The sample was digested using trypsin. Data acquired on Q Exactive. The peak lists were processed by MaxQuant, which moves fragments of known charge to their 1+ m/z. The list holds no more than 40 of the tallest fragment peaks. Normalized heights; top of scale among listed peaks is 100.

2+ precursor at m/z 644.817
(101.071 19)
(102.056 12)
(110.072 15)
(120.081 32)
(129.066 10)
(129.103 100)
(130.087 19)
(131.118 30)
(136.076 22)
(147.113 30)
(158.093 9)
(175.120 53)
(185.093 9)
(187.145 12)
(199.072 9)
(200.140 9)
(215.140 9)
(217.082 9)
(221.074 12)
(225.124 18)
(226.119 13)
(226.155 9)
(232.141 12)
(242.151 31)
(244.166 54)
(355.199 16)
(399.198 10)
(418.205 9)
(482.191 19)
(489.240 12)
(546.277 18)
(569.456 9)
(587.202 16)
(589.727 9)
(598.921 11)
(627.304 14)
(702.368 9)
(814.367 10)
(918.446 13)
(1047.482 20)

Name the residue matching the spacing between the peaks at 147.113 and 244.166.
The step is 97.053; proline (P) has residue mass 97.053 and matches it.

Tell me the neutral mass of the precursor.
The neutral mass is 1287.619 Da, from (m/z − 1.00728) × 2.

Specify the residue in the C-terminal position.
Lysine (K).

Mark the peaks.
imm Q: 101.07
imm E: 102.06
y1-H2O: 129.10
y1-NH3: 130.09
y1: 147.11
b2-NH3: 225.12
y2-H2O: 226.16
b2: 242.15
y2: 244.17
y3-H2O: 355.20
y6: 702.37
y8: 918.45
y9: 1047.48

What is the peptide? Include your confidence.
1. IQESEETVEPK - 0.99